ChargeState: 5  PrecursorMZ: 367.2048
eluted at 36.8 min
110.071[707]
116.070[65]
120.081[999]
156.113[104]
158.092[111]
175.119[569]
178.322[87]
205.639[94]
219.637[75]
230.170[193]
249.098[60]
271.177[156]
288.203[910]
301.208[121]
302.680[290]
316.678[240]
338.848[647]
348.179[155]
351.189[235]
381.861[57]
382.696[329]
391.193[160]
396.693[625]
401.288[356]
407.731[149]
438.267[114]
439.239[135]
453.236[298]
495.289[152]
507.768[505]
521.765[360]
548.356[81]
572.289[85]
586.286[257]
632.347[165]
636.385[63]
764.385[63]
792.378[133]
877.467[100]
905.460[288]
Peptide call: [TMT6plex]-AHGHC[Carbamidomethyl]LHEIFLLR
Posterior probability: 0.99
Other contenders: none found
Mods: a TMT 6/10/11-plex tag on the N-terminus and carbamidomethylation on C5; Mass error: -0.1 ppm; Cleavages seen: 12 of 12; Taxon: Homo sapiens; Observed mass: 1830.988 Da; Order not shown by the fragments: none
Matched peaks:
- y1, 175.119
- y2, 288.203
- y3, 401.288
- y4, 548.356
- b1, 301.208
- b2, 438.267
- b2^2, 219.637
- b3, 495.289
- b4, 632.347
- b4^2, 316.678
- b5, 792.378
- b5^2, 396.693
- b6, 905.460
- b6^2, 453.236
- b7^2, 521.765
- b7^3, 348.179
- b8^2, 586.286
- b8^3, 391.193
- y1-NH3, 158.092
- y2-NH3, 271.177
- a5, 764.385
- a6, 877.467
- imm(H), 110.071
- imm(F), 120.081
- tag ion, 230.170

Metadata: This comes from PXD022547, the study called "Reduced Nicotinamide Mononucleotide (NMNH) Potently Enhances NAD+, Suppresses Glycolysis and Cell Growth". The sample analysed here came from Homo sapiens. Conditions of this sample: material: cultured cells. Protein digestion was performed with trypsin. Instrument: Orbitrap Fusion Lumos; fragmentation: HCD.